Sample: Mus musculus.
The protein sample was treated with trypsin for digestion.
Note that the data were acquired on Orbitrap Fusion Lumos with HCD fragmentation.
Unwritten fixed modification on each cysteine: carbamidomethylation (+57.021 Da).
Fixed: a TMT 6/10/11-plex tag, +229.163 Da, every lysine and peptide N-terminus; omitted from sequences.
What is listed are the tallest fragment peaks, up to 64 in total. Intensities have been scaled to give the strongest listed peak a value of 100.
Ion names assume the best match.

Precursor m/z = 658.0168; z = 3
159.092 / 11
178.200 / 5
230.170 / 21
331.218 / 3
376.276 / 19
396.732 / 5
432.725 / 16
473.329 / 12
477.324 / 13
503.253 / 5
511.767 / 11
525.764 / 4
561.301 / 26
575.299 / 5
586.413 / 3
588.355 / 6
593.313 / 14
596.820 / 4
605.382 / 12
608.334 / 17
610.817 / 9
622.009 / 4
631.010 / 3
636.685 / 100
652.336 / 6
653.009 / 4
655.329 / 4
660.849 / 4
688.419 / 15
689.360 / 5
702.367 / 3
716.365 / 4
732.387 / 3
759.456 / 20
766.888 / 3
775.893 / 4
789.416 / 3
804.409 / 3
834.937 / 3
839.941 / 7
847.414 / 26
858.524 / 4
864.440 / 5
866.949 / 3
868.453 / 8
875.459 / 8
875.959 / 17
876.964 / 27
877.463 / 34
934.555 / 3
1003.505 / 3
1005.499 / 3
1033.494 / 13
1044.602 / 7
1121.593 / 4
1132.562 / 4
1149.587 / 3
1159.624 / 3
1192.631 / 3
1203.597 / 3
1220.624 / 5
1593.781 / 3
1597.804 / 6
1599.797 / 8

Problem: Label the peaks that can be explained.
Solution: {"376.276": "y1 +K", "477.324": "y2 +T", "605.382": "y3 +Q", "331.218": "b1 +T", "593.313": "b3 +FD", "864.440": "b5 +RD", "432.725": "b5++", "525.764": "b6++ +W", "1149.587": "b7 +V", "575.299": "b7++", "1220.624": "b8 +A", "610.817": "b8++", "588.355": "y3-NH3", "688.419": "y4-CH4SO", "759.456": "y5-CH4SO", "858.524": "y6-CH4SO", "1044.602": "y7-CH4SO", "1159.624": "y8-CH4SO", "732.387": "b4-NH3", "847.414": "b5-NH3", "1033.494": "b6-NH3", "1132.562": "b7-NH3", "1203.597": "b8-NH3", "1121.593": "a7", "1192.631": "a8", "636.685": "parent-CH4SO+++", "652.336": "parent-NH3+++", "159.092": "W immonium", "230.170": "cleaved tag"}

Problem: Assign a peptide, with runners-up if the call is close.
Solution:
- TFDRDWVAM(ox)QTK (0.99)

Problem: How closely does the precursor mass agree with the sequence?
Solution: A theoretical m/z of 658.0169 puts the error at -0.2 ppm.

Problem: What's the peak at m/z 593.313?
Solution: That's b3 at m/z 593.313, in other words the first 3 residues (TFD), charge 1+.